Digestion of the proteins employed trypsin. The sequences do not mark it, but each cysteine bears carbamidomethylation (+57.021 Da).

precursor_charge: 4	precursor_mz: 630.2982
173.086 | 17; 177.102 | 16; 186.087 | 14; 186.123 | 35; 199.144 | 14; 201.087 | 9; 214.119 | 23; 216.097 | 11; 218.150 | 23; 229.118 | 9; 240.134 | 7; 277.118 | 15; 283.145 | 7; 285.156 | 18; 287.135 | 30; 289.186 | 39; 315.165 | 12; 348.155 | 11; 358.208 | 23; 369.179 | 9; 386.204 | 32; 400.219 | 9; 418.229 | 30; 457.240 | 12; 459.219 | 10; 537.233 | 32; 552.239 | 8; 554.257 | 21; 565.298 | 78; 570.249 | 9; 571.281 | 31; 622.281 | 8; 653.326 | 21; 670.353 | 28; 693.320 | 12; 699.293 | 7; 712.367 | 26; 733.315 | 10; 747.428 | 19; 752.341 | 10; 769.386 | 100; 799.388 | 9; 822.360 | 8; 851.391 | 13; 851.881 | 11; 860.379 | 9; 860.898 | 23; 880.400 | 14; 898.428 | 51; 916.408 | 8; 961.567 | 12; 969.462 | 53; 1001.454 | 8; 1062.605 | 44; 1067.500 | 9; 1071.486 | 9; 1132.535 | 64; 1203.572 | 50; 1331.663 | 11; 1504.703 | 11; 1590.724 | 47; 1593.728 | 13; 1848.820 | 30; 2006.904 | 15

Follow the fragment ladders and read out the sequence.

The precursor appears at m/z 630.2982 with charge 4+; its neutral mass is 2517.164 Da.

y ladder (C-terminus first), start = water + proton (19.018):
y2 218.150: +199.132 = a gap consistent with A + K
y3 289.186: +71.036 = A
y4 418.229: +129.043 = E
y5 565.298: +147.069 = F
y6 712.367: +147.069 = F
y7 769.386: +57.019 = G
y8 898.428: +129.042 = E
y9 969.462: +71.034 = A
y10 1132.535: +163.073 = Y
y11 1203.572: +71.037 = A
y12 1331.663: +128.091 = K
y 1590.724: +259.061 = an unread stretch
y 1848.820: +258.096 = tentatively E + E
The last y ion falls 669.35 short of MH+, which corresponds to an unread stretch

Reading the b ions from the N-terminus, with a proton (1.007) as the start:
b 287.135: +286.128 = an unread stretch
b 386.204: +99.069 = V
b 457.240: +71.036 = A
b 571.281: +114.041 = N
b 670.353: +99.072 = V
b 799.388: +129.035 = E

Given the precursor mass, the b ion at 799.388 and the y ion at 1590.724 break bonds that are 129.07 apart: E

From these steps alone: <gap 286.128>VANVEE<gap 259.061>KAYAEGFFEA<gap 199.132>.

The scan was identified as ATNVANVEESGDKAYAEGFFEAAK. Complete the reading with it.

286.128 = ATN (calculated 286.128)
259.061 = SGD (calculated 259.080)
199.132 = AK (calculated 199.132)
Peptide mass: 2517.166 Da (calculated).

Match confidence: 99%
Assignments:
- internal AN, 186.087
- internal NV-CO, 186.123
- internal AE, 201.087
- internal NV, 214.119
- internal TN, 216.097
- y2, 218.150
- internal VE, 229.118
- internal FE, 277.118
- internal NVA, 285.156
- b3, 287.135
- y3, 289.186
- internal TNV, 315.165
- internal FEA, 348.155
- a4, 358.208
- b4-NH3, 369.179
- b4, 386.204
- y4-H2O, 400.219
- y4, 418.229
- b5, 457.240
- b6-NH3, 554.257
- y5, 565.298
- b6, 571.281
- b7-NH3, 653.326
- b7, 670.353
- y6, 712.367
- y7, 769.386
- b8, 799.388
- y16-H2O++, 851.391
- y16-NH3++, 851.881
- y8, 898.428
- y17-NH3++, 916.408
- y9, 969.462
- y10, 1132.535
- y11, 1203.572
- y12, 1331.663
- y15, 1590.724
- y17, 1848.820